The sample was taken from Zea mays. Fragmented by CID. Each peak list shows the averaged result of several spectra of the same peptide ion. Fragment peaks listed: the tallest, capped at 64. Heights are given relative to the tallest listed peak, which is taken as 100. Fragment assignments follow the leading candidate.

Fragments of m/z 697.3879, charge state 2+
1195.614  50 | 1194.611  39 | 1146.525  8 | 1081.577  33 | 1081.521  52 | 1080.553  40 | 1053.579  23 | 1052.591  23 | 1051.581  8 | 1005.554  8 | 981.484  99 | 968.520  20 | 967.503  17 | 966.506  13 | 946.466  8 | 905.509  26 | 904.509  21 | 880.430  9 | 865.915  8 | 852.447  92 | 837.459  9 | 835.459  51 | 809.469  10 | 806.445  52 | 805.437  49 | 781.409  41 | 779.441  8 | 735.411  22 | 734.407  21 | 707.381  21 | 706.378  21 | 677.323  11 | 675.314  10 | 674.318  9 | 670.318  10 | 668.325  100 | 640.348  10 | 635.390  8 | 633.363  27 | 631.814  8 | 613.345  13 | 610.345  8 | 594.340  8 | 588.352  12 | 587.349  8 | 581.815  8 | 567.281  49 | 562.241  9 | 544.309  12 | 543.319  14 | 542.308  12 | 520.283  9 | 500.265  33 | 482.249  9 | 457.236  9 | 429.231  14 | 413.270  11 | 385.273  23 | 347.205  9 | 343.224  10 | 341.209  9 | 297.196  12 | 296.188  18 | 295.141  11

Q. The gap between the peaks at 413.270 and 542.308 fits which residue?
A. gap=129.038; residue=glutamate (E); residue mass=129.043

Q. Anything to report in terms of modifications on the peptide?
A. No, none to report.

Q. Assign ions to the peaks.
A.
296.19  b3-H2O
385.27  a4
413.27  b4
429.23  int(SLVE)
542.31  b5
567.28  y5
613.35  b6
668.33  y6
781.41  y7
809.47  b8-H2O
852.45  y8
981.48  y9
1080.55  y10

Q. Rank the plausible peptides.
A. ISLVEALTGYTAR [0.99]